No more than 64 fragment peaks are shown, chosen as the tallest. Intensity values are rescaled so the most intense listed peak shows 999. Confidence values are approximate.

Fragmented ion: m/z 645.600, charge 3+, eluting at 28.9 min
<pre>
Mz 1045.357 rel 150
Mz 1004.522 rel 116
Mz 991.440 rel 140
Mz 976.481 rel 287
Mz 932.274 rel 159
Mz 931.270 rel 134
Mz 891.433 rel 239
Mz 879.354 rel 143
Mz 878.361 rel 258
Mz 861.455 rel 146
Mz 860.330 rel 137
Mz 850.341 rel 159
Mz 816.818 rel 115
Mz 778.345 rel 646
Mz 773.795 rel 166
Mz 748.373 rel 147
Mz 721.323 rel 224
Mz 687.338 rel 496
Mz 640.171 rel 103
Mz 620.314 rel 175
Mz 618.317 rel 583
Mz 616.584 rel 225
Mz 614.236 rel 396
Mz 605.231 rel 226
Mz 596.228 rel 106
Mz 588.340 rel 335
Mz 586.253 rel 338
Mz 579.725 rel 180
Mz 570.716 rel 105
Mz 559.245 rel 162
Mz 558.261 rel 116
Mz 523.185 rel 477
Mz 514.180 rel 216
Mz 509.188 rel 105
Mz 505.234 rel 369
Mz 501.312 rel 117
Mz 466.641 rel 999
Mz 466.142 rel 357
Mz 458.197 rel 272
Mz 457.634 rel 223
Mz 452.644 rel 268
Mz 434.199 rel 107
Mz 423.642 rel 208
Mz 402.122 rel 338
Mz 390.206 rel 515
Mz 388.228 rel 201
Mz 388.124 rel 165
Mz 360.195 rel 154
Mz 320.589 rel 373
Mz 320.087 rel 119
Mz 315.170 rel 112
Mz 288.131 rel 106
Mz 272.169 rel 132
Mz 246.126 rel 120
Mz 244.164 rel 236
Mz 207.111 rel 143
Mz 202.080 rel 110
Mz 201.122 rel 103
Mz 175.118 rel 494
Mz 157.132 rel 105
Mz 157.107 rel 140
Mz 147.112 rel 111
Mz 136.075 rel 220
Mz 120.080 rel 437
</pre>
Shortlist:
1. ADRDQYELLC(cam)LDNTR with an iron(III) ion in place of three protons (+52.911 Da); the site is not settled: probable, 90%
Species: Homo sapiens; Measured neutral mass: 1933.778 Da
Peaks accounted for: [(136.075, "immonium Y"), (157.107, "y1-H2O"), (175.118, "y1"), (390.206, "y3"), (458.197, "b4"), (466.142, "b7(2+)"), (505.234, "y4"), (558.261, "a5"), (570.716, "b9-NH3(2+)"), (586.253, "b5"), (618.317, "y5"), (778.345, "y6"), (891.433, "y7"), (931.270, "b7"), (932.274, "b7 isotope"), (1004.522, "y8")]

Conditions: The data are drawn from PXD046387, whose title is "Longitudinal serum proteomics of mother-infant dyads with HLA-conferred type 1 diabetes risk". The biological source of the sample is Homo sapiens. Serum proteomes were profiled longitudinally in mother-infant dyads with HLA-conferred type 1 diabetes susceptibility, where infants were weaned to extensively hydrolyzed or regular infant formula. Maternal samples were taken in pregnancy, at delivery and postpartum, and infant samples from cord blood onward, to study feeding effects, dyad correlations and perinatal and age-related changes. The sample: material: cord blood serum; clinical group: HLA-conferred type 1 diabetes risk; time: birth. The digest was prepared with trypsin. Instrument: Q Exactive HF, HCD.